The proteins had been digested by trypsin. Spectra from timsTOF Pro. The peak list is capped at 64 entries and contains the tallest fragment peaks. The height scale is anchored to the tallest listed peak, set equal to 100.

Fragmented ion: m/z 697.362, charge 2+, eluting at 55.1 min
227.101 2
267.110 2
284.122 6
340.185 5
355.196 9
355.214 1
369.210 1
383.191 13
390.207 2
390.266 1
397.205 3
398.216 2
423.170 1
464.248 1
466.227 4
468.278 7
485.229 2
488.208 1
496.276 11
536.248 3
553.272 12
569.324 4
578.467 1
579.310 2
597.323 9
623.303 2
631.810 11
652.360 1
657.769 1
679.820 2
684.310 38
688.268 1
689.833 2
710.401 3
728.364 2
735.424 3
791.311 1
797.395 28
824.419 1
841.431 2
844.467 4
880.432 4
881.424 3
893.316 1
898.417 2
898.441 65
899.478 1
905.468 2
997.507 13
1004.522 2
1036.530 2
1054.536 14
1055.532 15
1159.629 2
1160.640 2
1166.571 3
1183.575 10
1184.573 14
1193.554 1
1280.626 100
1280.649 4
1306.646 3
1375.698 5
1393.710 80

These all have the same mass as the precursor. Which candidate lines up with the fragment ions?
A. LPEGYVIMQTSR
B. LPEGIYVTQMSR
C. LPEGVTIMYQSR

The answer is LPEGVTIMYQSR, option C. The b and y ions that match come to 6 for A, 6 for B and 14 for C.

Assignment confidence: 99%
Ions assigned:
m/z 1280.626: y11
m/z 1393.710: precursor
m/z 898.441: y7
m/z 684.310: y5
m/z 797.395: y6
m/z 1055.532: y9+i
m/z 1184.573: y10+i
m/z 1054.536: y9
m/z 997.507: y8
m/z 383.191: internal PEGV
m/z 553.272: y4
m/z 496.276: b5
m/z 631.810: y11-H2O(2+)
m/z 1183.575: y10
m/z 597.323: b6
m/z 468.278: a5
m/z 284.122: internal PEG
m/z 340.185: b3
m/z 569.324: a6
m/z 880.432: y7-H2O
m/z 536.248: y4-NH3
m/z 881.424: y7-NH3
m/z 397.205: b4
m/z 710.401: b7
m/z 579.310: b6-H2O
m/z 227.101: internal PE
m/z 390.207: y3
m/z 1036.530: y9-H2O
m/z 369.210: a4
m/z 423.170: internal MYQ